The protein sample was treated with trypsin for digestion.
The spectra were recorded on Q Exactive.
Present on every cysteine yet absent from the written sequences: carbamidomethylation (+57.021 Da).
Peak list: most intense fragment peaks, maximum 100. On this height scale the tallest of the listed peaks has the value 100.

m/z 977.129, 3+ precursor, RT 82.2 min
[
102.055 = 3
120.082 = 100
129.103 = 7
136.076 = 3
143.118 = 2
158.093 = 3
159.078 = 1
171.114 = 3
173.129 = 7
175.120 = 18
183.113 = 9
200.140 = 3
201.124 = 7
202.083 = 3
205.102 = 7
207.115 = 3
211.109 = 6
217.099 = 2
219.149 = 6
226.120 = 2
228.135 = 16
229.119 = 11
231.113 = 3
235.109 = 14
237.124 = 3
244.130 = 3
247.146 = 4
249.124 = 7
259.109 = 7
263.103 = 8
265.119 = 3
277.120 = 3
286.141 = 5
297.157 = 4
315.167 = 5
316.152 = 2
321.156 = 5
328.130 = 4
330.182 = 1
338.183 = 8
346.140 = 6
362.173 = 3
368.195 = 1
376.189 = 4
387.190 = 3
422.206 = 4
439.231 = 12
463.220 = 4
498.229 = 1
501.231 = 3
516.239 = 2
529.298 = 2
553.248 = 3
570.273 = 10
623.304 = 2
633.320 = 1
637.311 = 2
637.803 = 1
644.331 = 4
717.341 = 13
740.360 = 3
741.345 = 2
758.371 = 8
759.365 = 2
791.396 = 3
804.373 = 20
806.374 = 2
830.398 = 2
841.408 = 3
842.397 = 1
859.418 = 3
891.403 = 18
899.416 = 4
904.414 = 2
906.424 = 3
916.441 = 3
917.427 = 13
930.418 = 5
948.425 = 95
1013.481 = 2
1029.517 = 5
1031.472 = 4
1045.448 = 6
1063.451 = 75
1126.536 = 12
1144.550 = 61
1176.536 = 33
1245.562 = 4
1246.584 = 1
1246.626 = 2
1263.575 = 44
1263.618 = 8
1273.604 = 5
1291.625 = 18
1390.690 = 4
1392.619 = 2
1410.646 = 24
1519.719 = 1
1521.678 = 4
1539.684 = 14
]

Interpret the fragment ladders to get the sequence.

The precursor appears at m/z 977.129 with charge 3+; its neutral mass is 2928.365 Da.

y ladder (C-terminus first), start = water + proton (19.018):
y1 175.120: +156.102 = R
y2 338.183: +163.063 = Y
y3 439.231: +101.048 = T
y4 570.273: +131.042 = M
y5 717.341: +147.068 = F
y6 804.373: +87.032 = S
y7 891.403: +87.030 = S
y8 948.425: +57.022 = G
y9 1063.451: +115.026 = D
y10 1176.536: +113.085 = L/I
y11 1263.575: +87.039 = S
y12 1410.646: +147.071 = F
y13 1539.684: +129.038 = E
Spacing between the final y ion and MH+: 1389.69 = a gap, left open

The b-ion series, read from the N-terminus, with a start of 1.007 (one proton):
b2 228.135: +227.128 = perhaps A + R, or L/I + N, or Q + V (order unknown)
b3 315.167: +87.032 = S
b? 501.231: +186.064 = perhaps W, or A + D, or E + G (order unknown)
b? 758.371: +257.140 = perhaps E + K, or R + T (order unknown)
b? 859.418: +101.047 = T
b? 916.441: +57.023 = G
b? 1029.517: +113.076 = L/I
b? 1144.550: +115.033 = D
b? 1291.625: +147.075 = F
b? 1390.690: +99.065 = V
b? 1519.719: +129.029 = E

These steps get as far as [gap 227.128]S[gap 186.064][gap 257.140]TGLDFVEFSLDGSSFMTYR, leaving the gaps open. Any L could be I.

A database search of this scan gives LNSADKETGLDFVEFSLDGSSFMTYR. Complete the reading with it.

Gap 227.128 -> LN (227.127)
Gap 186.064 -> AD (186.064)
Gap 257.140 -> KE (257.138)
Peptide mass: 2928.349 Da (calculated).

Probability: 0.99
Identified fragments: Imm-F = 120.082, y8 = 948.425, y9 = 1063.451, b11 = 1144.550, y11 = 1263.575, y10 = 1176.536, y12 = 1410.646, y6 = 804.373, b12 = 1291.625, y1 = 175.120, y7 = 891.403, b2 = 228.135, FS internal = 235.109, y13 = 1539.684, y5 = 717.341, b11-H2O = 1126.536, y3 = 439.231, LD internal = 229.119, y4 = 570.273, SL-H2O internal = 183.113, y2 = 338.183, a12 = 1263.618, DF internal = 263.103, b7 = 758.371, SL-CO internal = 173.129, SL internal = 201.124, EF-H2O internal = 259.109, EF-CO internal = 249.124, y9-H2O = 1045.448, FV-CO internal = 219.149, b2-NH3 = 211.109, b12-H2O = 1273.604, y8-H2O = 930.418, b10 = 1029.517, GLD internal = 286.141, b3 = 315.167, y2-NH3 = 321.156, b9-NH3 = 899.416, b13 = 1390.690, FV internal = 247.146, y13-H2O = 1521.678, LDF internal = 376.189, b3-H2O = 297.157, y3-NH3 = 422.206, VEFS internal = 463.220, y11-H2O = 1245.562, FS-CO internal = 207.115, TGLD internal = 387.190, EF internal = 277.120, NS internal = 202.083, b8 = 859.418, DK internal = 244.130, DFV internal = 362.173, b9 = 916.441, y1-NH3 = 158.093, TY internal = 265.119, b5 = 501.231, Imm-E = 102.055, b7-H2O = 740.360, Imm-Y = 136.076, a2 = 200.140, b8-H2O = 841.408, y4-NH3 = 553.248, GL internal = 171.114, TY-CO internal = 237.124, b7-NH3 = 741.345, b12-H2O++ = 637.311, SLD internal = 316.152, GL-CO internal = 143.118, y12-H2O = 1392.619, FS-H2O internal = 217.099, b12-NH3++ = 637.803, b8-NH3 = 842.397, b4-H2O = 368.195, b14 = 1519.719, SA internal = 159.078